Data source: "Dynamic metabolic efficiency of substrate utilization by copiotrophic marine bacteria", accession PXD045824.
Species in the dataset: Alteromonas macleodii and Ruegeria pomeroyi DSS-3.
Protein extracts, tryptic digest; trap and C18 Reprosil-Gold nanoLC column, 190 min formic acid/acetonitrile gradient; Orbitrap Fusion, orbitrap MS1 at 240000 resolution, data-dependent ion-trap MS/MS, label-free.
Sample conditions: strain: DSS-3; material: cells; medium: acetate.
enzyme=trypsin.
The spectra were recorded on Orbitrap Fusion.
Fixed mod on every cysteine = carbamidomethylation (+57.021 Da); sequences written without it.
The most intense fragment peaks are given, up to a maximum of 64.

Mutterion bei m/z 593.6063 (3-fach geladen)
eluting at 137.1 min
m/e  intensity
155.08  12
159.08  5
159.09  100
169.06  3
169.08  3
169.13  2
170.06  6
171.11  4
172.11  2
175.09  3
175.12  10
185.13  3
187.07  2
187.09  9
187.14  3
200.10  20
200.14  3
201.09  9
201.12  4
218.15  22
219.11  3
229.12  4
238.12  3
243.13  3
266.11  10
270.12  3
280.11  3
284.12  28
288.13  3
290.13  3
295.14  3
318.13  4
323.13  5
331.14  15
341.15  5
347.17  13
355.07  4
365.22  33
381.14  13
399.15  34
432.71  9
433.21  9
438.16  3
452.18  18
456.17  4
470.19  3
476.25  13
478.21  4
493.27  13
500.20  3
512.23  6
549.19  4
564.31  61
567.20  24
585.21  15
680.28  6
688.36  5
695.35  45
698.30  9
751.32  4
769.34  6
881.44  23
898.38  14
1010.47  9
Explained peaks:
218.15 y2 +AK
365.22 y3 +F
493.27 y4 +Q
564.31 y5 +A
695.35 y6 +M
881.44 y7 +W
1010.47 y8 +E
187.07 b2 +EG
284.12 b3 +P
341.15 b4 +G
470.19 b5 +E
585.21 b6 +D
698.30 b7 +L
769.34 b8 +A
898.38 b9 +E
200.14 y2-H2O
201.12 y2-NH3
476.25 y4-NH3
432.71 y7-NH3(2+)
169.06 b2-H2O
266.11 b3-H2O
323.13 b4-H2O
452.18 b5-H2O
567.20 b6-H2O
680.28 b7-H2O
751.32 b8-H2O
159.08 a2
155.08 GP internal
172.11 AQ-CO internal
185.13 LA internal
200.10 AQ internal
201.09 AE internal
219.11 FA internal
229.12 DL internal
290.13 WM-CO internal
318.13 WM internal
331.14 MAQ internal
347.17 AQF internal
399.15 PGED internal
478.21 MAQF internal
512.23 PGEDL internal
159.09 W immonium
433.21 y7-NH3(2+) M+1
Ranking:
1) EGPGEDLAEWMAQFAK (confident)
Mods: none; Formula: C79H115N19O26S; Precursor mass error: -0.6 ppm; Bond coverage: 13 of 15; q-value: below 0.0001; Taxon: Ruegeria pomeroyi; Order taken from the database: E1-G2, A15-K16